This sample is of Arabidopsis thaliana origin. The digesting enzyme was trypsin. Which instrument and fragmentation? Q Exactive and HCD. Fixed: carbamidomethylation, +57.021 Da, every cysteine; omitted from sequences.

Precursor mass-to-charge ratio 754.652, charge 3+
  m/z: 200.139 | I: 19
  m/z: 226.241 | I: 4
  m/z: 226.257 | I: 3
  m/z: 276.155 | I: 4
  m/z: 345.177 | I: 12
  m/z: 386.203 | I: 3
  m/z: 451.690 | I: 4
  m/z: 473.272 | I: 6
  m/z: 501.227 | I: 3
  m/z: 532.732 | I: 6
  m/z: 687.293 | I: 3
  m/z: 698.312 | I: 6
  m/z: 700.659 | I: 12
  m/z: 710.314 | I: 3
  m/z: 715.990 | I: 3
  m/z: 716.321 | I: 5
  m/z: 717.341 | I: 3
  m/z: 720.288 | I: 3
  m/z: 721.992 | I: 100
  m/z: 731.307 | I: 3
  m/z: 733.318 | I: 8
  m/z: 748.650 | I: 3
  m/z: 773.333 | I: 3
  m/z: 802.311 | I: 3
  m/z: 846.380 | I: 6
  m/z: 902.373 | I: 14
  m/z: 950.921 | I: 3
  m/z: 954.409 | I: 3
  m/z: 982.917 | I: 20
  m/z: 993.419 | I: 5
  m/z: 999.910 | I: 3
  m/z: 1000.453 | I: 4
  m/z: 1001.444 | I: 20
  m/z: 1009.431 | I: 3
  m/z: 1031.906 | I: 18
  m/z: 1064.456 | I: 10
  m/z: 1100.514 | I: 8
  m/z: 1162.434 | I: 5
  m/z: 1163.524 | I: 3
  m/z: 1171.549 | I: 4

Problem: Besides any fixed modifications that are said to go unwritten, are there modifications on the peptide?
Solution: Yes - oxidation on M12 and phosphorylation on S17.

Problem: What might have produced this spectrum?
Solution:
  AKGEEEEEVVAM(ox)EEDKS(ph)EK 0.99

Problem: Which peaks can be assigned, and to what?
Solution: 200.14 (b2+) | 276.16 (y2+) | 345.18 (y3-H3PO4+) | 386.20 (b4+) | 451.69 (b8++) | 473.27 (y4-H3PO4+) | 501.23 (b9++) | 532.73 (y9-H3PO4++) | 717.34 (y6-H3PO4+) | 721.99 (precursor-H3PO4+++) | 733.32 (precursor-CH4SO+++) | 748.65 (precursor-H2O+++) | 773.33 (b7+) | 846.38 (y7-H3PO4+) | 902.37 (b8+) | 954.41 (y16-H3PO4++) | 982.92 (y17-H3PO4++) | 993.42 (y8-H3PO4+) | 999.91 (y17-CH4SO++) | 1001.44 (b9+) | 1009.43 (b18-H3PO4++) | 1031.91 (y17++) | 1064.46 (y9-H3PO4+) | 1100.51 (b10+) | 1162.43 (y9+) | 1163.52 (y10-H3PO4+) | 1171.55 (b11+)

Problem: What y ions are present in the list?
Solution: y2, y9 and y17.

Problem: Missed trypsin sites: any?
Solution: Missed sites: 2, after K2 and K16.

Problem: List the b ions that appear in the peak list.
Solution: b2, b4, b7, b8, b9, b10 and b11.

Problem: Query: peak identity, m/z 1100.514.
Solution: At m/z 1100.514: b10+, corresponding to the first 10 residues (AKGEEEEEVV), charge 1+.